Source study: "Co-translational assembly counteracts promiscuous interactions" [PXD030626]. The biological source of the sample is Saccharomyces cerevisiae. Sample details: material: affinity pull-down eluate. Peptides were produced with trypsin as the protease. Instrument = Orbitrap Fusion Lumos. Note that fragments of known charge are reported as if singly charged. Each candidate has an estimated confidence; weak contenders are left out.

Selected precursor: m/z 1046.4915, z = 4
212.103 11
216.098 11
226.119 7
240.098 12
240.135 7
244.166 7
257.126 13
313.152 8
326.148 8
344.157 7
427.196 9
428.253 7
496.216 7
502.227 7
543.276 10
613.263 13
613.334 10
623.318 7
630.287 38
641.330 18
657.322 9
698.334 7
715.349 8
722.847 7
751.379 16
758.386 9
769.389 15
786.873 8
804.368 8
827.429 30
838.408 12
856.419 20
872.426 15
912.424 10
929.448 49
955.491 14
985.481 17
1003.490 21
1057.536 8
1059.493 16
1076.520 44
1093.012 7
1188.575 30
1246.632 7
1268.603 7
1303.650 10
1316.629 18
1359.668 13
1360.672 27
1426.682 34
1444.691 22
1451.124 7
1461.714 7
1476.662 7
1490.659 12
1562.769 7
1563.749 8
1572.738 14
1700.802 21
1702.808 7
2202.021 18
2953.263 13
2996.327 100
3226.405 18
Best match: no reliable match
Neutral mass: 4181.937 Da